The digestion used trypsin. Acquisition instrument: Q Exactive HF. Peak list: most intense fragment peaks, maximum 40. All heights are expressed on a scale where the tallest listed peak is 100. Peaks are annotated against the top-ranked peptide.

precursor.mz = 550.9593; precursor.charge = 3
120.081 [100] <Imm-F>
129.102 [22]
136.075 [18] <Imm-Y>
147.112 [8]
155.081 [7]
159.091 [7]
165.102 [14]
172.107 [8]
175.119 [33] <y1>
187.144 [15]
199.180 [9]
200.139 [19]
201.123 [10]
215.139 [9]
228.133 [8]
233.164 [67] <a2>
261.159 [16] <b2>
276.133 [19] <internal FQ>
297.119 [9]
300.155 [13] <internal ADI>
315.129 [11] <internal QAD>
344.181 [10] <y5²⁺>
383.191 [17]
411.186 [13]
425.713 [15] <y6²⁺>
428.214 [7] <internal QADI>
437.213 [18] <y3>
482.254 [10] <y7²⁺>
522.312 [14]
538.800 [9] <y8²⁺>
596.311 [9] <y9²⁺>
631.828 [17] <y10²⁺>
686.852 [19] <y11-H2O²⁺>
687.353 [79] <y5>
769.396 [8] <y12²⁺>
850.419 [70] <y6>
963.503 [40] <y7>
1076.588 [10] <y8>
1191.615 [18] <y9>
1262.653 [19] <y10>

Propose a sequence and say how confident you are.
  IFQADIIYHLFDR 99%

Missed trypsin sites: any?
Count: 0.

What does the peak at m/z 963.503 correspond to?
The peak at m/z 963.503 belongs to y7, i.e. the last 7 residues (IYHLFDR), charge 1+.

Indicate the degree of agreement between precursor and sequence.
The computed m/z is 550.9595; the error is therefore -0.3 ppm.